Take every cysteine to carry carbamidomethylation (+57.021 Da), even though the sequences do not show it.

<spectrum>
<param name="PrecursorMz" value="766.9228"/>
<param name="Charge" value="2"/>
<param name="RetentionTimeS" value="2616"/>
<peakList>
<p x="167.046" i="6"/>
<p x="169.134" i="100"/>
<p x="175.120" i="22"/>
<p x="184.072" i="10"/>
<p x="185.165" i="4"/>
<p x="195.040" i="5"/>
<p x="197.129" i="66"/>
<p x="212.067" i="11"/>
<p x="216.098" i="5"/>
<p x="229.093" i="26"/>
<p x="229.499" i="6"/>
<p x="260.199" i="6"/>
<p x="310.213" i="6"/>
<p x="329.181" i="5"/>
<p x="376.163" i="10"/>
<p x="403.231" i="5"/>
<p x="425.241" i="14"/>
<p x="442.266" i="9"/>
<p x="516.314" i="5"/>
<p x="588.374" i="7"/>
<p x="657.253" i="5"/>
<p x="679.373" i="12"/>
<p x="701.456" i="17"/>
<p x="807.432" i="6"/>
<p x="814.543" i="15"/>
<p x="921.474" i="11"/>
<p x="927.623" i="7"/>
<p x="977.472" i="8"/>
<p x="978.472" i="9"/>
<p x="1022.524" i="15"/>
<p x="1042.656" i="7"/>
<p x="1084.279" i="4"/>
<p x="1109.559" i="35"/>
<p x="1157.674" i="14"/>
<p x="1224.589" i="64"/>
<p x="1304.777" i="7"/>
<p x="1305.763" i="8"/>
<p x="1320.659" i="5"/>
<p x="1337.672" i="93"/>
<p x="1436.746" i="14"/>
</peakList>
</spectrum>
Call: NNFDDLIINTLIK
Confidence: confident
Monoisotopic mass: 1531.8246 Da
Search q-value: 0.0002
Peak identities: 212.067 [b2-17] | 229.093 [b2] | 260.199 [y2] | 376.163 [b3] | 588.374 [y5] | 701.456 [y6] | 814.543 [y7] | 927.623 [y8] | 1042.656 [y9] | 1157.674 [y10]

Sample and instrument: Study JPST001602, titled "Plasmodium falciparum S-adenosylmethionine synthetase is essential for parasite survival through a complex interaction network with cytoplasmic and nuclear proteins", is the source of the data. Sample details: organism: Plasmodium falciparum; strain: NF54; extract: streptavidin pull-down of biotinylated proteins; method: nanoLC-MS/MS Orbitrap Exploris 480 DDA positive mode. The digest was prepared with trypsin. Acquired with HCD fragmentation.